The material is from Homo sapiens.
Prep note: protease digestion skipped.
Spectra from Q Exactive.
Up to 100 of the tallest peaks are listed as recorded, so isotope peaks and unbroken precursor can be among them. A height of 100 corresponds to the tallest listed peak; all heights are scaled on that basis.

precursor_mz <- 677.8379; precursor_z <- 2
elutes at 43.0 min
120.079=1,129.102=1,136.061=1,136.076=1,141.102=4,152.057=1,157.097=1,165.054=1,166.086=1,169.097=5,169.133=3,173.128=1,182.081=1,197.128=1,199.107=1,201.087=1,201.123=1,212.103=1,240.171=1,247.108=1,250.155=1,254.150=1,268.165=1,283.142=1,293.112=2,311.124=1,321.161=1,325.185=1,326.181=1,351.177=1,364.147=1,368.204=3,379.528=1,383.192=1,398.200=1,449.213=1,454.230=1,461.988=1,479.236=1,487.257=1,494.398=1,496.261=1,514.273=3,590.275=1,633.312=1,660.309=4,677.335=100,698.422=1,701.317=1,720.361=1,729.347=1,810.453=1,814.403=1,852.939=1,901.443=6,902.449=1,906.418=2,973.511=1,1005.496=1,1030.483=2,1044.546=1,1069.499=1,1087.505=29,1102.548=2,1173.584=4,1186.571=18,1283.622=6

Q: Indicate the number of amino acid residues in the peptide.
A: Residues: 12.

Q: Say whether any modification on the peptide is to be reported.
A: No reportable modification.

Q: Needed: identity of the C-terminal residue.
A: Tyrosine, Y.

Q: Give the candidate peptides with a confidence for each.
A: APVGESLRYAEY (prob. 99%)

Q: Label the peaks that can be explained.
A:
- internal VG-CO, 129.102
- imm. Y, 136.076
- a2, 141.102
- internal VG, 157.097
- b2, 169.097
- internal PV-CO, 169.133
- internal SL-CO, 173.128
- y1, 182.081
- internal PV, 197.128
- internal AE, 201.087
- internal SL, 201.123
- a3, 240.171
- b3-H2O, 250.155
- internal PVG, 254.150
- b3, 268.165
- y2-H2O, 293.112
- y2, 311.124
- b4, 325.185
- y3-H2O, 364.147
- internal PVGE, 383.192
- b5, 454.230
- b9++, 487.257
- y11-H2O++, 633.312
- y5, 701.317
- b8, 810.453
- y6, 814.403
- y7, 901.443
- y7 M+1, 902.449
- b9, 973.511
- y8, 1030.483
- b10, 1044.546
- y9-H2O, 1069.499
- y9, 1087.505
- b11, 1173.584
- y10, 1186.571
- y11, 1283.622

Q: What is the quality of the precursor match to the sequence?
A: Error in ppm: +3.5 (calculated m/z 677.8355).

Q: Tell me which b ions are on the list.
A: b2, b3, b4, b5, b8, b9, b10 and b11.

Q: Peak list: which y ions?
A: y1, y2, y5, y6, y7, y8, y9, y10 and y11.

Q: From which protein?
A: DnaJ homolog subfamily C member 15 (DNAJC15, Q9Y5T4), residues 8 to 19.